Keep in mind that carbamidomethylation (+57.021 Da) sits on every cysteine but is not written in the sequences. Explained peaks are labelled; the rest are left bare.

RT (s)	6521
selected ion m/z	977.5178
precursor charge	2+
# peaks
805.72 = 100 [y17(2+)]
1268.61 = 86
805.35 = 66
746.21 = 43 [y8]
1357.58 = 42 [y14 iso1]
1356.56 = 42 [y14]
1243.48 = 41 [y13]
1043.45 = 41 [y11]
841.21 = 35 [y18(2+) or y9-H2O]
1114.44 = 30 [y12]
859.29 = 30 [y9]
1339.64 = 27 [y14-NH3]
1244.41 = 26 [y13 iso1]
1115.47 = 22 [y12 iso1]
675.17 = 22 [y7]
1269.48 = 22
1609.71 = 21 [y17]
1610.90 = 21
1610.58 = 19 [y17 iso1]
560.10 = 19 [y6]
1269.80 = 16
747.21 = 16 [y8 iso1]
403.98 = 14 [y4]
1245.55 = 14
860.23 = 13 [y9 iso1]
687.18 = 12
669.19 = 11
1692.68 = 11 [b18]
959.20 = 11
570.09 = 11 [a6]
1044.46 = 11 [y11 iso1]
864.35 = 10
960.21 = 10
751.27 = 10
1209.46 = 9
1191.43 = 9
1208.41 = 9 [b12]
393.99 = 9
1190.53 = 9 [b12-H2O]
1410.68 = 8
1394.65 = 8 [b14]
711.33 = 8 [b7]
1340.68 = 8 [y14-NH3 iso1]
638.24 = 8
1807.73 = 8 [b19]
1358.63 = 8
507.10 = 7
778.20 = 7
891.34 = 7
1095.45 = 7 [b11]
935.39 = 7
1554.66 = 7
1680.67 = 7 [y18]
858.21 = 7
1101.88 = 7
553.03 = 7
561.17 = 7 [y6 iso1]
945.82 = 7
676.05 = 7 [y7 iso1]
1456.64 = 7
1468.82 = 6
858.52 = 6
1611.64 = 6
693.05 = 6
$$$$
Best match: WSAPGVIEAALLADGVAADK [secure]
Modified residues: none
Monoisotopic mass: 1953.0207 Da
Intensity explained: 62%
Observed mass: 1953.021 Da
Order not fixed by the main ion series: W1-S2, P4-V6, A10-L11, G15-V16

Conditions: organism=Rhizobium cf. leguminosarum. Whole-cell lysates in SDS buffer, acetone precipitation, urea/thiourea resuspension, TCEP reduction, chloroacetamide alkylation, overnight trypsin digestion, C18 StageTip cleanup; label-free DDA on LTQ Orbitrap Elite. Experimental condition: material: whole cell lysate; treatment: sulfoquinovose. Protease used: trypsin. Recorded with CID fragmentation (instrument: LTQ Orbitrap Elite). Fragment tolerance: 0.5 m/z.